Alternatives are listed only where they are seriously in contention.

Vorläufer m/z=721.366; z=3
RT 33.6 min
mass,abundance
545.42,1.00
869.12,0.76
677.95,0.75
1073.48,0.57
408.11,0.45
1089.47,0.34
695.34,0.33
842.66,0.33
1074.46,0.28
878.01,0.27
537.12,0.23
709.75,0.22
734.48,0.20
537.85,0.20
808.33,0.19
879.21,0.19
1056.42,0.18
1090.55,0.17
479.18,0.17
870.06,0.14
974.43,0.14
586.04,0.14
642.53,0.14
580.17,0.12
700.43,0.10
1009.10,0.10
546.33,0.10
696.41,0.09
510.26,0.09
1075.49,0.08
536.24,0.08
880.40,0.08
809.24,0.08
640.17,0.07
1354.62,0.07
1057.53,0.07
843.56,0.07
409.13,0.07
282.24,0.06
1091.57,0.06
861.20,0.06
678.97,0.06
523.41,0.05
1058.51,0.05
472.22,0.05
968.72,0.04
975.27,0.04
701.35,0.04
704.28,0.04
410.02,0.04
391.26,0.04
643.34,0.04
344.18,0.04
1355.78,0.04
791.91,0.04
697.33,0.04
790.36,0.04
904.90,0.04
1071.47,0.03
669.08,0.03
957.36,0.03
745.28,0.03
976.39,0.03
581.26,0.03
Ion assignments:
ion	m/z
y(3) +NM(+15.99)K	408.11
y(4) +A	479.18
y(5) +T	580.17
y(6) +D	695.34
y(7) +L	808.33
y(10) +PLA	1089.47
y(10)^2	545.42
y(13)^2 +DNV	709.75
y(16)^2 +ENF	904.90
b(6)	745.28
b(8) +DN	974.43
b(9) +V	1073.48
b(9)^2	537.12
b(11)^2 +PL	642.53
b(12) +A	1354.62
b(12)^2	677.95
b(13)^2 +L	734.48
b(14)^2 +D	791.91
b(15)^2 +T	842.66
b(16)^2 +A	878.01
y(7)-H2O	790.36
y(10)-H2O	1071.47
y(10)-H2O^2	536.24
y(13)-H2O^2	700.43
b(8)-NH3	957.36
b(9)-NH3	1056.42
b(16)-H2O^2	869.12
b(10)^2 or y(11)-H2O^2	586.04
y(3) iso1	409.13
y(6) iso1	696.41
y(7) iso1	809.24
b(8) iso1	975.27
b(9)-NH3 iso1	1057.53
b(9) iso1	1074.46
y(10) iso1	1090.55
b(12) iso1	1355.78
Sequence: LLQENFDNVPLALDTANM(+15.99)K
Estimated confidence: near certain
Alternatives: -
Modifications: oxidation on M18 | Chemical formula: C94H152N24O32S | Calculated mass: 2161.0725 Da | Explained intensity: 80% | Species: Eubacterium limosum

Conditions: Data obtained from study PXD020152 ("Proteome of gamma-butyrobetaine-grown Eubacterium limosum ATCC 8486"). Sampled organism(s): Eubacterium limosum. Experimental condition: strain: ATCC 8486; genome: CP019962.1; material: cells; treatment: gamma-butyrobetaine as growth substrate; dose: 50 mM; medium: defined anaerobic low salt medium. The protein sample was treated with trypsin for digestion. Source instrument: Orbitrap Fusion. Fragment masses are of low resolution, good to about 0.5 m/z.